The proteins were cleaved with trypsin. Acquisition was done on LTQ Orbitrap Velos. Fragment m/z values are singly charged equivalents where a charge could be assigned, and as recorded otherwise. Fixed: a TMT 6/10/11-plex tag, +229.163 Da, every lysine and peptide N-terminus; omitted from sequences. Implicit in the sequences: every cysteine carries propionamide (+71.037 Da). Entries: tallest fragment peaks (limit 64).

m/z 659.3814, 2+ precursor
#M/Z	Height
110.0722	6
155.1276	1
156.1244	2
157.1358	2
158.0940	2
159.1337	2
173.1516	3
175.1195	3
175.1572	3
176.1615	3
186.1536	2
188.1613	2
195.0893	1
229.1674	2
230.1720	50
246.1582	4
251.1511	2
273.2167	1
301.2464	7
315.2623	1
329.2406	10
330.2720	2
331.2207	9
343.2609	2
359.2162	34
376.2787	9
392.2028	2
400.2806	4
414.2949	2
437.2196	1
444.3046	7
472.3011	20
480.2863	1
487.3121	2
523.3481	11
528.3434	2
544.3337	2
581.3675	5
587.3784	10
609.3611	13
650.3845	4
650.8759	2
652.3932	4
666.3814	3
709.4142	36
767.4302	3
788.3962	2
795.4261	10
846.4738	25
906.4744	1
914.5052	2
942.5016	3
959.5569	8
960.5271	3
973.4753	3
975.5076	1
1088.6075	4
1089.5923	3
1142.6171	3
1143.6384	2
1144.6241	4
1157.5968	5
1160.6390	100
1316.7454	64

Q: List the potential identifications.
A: ELHGEFK [high]

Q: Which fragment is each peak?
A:
* 376.2787 = y1+
* 523.3481 = y2+
* 652.3932 = y3+
* 709.4142 = y4+
* 846.4738 = y5+
* 959.5569 = y6+
* 480.2863 = y6++
* 359.2162 = b1+
* 472.3011 = b2+
* 609.3611 = b3+
* 666.3814 = b4+
* 795.4261 = b5+
* 942.5016 = b6+
* 331.2207 = a1+
* 444.3046 = a2+
* 581.3675 = a3+
* 767.4302 = a5+
* 914.5052 = a6+
* 650.3845 = prec-H2O++
* 650.8759 = prec-NH3++
* 437.2196 = int LHGE
* 110.0722 = imm. H
* 230.1720 = cleaved tag

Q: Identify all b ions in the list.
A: b1, b2, b3, b4, b5 and b6.